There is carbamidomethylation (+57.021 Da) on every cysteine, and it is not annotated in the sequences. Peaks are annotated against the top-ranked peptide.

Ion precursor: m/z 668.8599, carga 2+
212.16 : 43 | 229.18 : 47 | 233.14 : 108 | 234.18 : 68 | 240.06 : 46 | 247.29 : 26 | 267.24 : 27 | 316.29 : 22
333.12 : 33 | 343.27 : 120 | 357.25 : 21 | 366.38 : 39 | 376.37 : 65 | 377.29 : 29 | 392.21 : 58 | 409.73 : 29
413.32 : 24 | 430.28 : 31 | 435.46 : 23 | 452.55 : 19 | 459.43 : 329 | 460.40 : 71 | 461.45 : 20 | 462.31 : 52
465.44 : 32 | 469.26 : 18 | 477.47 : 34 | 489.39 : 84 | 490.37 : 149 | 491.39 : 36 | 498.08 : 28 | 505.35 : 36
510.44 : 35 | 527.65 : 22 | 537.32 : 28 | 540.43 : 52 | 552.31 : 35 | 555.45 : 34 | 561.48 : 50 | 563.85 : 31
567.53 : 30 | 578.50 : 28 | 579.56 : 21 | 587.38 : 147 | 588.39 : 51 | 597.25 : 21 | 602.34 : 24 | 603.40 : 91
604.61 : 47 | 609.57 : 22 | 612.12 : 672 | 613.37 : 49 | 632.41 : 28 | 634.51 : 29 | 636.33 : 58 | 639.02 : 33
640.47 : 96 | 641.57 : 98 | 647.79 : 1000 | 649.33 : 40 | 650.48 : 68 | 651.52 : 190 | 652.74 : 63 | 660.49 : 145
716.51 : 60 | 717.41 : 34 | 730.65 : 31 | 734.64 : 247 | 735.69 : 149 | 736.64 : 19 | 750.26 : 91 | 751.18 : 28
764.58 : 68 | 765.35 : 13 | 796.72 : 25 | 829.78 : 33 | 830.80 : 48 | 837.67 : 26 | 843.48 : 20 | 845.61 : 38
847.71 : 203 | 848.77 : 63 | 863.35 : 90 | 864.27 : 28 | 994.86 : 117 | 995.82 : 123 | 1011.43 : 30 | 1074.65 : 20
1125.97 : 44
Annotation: b(2) (212.16); b(3) (343.27); y(4) (459.43); y(4)+i (460.40); a(4) (462.31); b(4) (490.37); b(4)+i (491.39); y(5) (587.38); y(5)+i (588.39); b(5) (603.40); y(10)²⁺ (612.12); y(6)-H2O (716.51); y(6)-H2O+i (717.41); y(6) (734.64); y(6)+i (735.69); b(6) (750.26); b(6)+i (751.18); y(7) (847.71); y(7)+i (848.77); y(8) (994.86)
ID: (carb)-APMFIFKPQSK (highly likely)
Chemical formula: C63H97N15O15S; Theoretical neutral mass: 1335.7009 Da; Intensity explained: 41%; Cleavages seen: 7 of 10; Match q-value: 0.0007; Protein match: Myotilin (Myot, Q9JIF9); Location: 346-356; Order taken from the database: P8-K11

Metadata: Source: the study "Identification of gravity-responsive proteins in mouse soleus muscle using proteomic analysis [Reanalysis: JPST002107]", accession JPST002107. Sample from Mus musculus. Proteolytic enzyme: trypsin. Run on LTQ Orbitrap Elite, fragmented with CID. Low-resolution MS/MS; allow 0.5 m/z on fragment masses.